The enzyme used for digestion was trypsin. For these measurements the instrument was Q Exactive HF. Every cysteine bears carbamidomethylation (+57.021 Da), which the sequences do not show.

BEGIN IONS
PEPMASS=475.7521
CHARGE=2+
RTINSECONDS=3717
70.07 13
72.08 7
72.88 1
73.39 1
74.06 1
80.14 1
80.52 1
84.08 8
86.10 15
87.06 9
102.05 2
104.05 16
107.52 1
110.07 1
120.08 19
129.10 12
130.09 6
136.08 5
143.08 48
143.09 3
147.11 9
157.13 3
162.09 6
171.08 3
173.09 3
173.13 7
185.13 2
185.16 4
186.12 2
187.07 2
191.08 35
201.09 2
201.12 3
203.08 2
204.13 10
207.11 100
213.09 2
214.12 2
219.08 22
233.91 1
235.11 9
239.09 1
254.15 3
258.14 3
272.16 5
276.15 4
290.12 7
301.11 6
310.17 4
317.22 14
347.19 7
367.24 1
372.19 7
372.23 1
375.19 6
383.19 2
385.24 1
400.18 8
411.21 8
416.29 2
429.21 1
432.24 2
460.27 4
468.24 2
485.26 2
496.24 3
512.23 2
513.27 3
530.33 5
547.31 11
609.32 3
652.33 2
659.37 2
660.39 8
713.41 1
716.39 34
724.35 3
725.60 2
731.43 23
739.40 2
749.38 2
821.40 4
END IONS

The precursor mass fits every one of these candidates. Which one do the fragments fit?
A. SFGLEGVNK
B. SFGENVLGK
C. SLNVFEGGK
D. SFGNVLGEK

The peptide is SFGENVLGK (B). Totals of matched b and y ions: 5 for A, 9 for B, 4 for C and 6 for D.

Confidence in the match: very strong, 99%
Ions assigned:
  147.11 y1
  204.13 y2
  317.22 y3
  416.29 y4
  530.33 y5
  659.37 y6
  716.39 y7
  432.24 y8(2+)
  235.11 b2
  129.10 y1-H2O
  130.09 y1-NH3
  186.12 y2-H2O
  207.11 a2
  301.11 internal GEN
  400.18 internal GENV
  72.08 imm V
  84.08 imm K-NH3
  86.10 imm L/I
  87.06 imm N
  102.05 imm E
  120.08 imm F